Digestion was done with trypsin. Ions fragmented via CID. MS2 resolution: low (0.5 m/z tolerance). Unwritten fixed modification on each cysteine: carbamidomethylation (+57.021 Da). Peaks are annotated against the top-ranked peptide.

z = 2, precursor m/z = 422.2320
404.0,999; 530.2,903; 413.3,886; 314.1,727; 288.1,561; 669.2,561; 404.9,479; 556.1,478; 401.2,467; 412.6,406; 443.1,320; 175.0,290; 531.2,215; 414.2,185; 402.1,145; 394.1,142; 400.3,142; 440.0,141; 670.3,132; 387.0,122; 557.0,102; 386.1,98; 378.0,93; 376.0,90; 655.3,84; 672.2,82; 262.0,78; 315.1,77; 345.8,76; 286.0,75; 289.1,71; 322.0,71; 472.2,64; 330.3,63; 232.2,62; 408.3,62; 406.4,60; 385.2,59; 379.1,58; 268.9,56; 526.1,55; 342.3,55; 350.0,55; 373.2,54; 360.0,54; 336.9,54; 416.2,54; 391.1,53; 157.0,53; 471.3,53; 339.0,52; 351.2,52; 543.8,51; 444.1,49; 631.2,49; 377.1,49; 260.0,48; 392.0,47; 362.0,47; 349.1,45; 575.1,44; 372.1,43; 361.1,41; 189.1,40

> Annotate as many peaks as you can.
y1: 175.0
y2: 288.1
y3: 401.2
y4: 530.2
b3: 314.1
b4: 443.1
b5: 556.1
b6: 669.2
y1-H2O: 157.0
a3: 286.0
parent-H2O++: 413.3
y3 isotope: 402.1
b4 isotope: 444.1
y4 isotope: 531.2
b5 isotope: 557.0
b6 isotope: 670.3

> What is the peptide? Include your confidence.
TPDELLR
Confidence in the match: 0.90

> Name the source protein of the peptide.
Type I-E CRISPR-associated protein Cse2/CasB (Z4068, A0A9Q6ZIT7), residues 106 to 112.

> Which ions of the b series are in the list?
b3, b4, b5 and b6.